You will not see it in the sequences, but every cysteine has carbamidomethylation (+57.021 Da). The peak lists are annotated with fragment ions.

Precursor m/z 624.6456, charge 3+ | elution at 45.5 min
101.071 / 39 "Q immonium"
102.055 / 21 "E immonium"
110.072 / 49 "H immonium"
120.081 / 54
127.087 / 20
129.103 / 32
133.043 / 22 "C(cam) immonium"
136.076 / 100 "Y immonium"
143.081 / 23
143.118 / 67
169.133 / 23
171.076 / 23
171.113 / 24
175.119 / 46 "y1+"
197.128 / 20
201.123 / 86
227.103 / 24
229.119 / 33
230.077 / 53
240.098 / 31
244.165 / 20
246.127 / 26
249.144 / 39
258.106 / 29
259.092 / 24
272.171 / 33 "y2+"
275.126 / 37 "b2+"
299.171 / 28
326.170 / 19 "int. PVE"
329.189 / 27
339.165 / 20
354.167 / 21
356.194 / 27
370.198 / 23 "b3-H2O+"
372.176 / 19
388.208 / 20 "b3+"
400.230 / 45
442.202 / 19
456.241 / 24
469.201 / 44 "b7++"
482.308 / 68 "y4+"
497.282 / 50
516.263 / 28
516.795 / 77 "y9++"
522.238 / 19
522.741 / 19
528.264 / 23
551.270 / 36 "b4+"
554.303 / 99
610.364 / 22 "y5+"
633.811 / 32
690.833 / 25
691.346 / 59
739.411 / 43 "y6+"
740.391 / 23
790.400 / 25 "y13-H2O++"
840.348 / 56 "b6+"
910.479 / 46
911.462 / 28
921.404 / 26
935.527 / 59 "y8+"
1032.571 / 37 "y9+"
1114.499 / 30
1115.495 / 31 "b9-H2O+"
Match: HHLYCEPPVEQPLPR
Chance of being right: 99%
Elemental formula: C84H126N24O23S
Matched intensity: 40%
Bonds covered: 10 of 14
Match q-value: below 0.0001
From protein: Plexin-B1 (PLXNB1, O43157)
Taxon: Homo sapiens
Measured neutral mass: 1870.915 Da
Order taken from the database: C5-E6, P8-V9, P12-L13

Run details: The biological material was derived from Homo sapiens. Sample details: material: tumor tissue; clinical group: adamantinomatous craniopharyngioma. Enzymatic digestion was performed using trypsin. The mass spectrometer used was Q Exactive Plus, with HCD as the fragmentation method.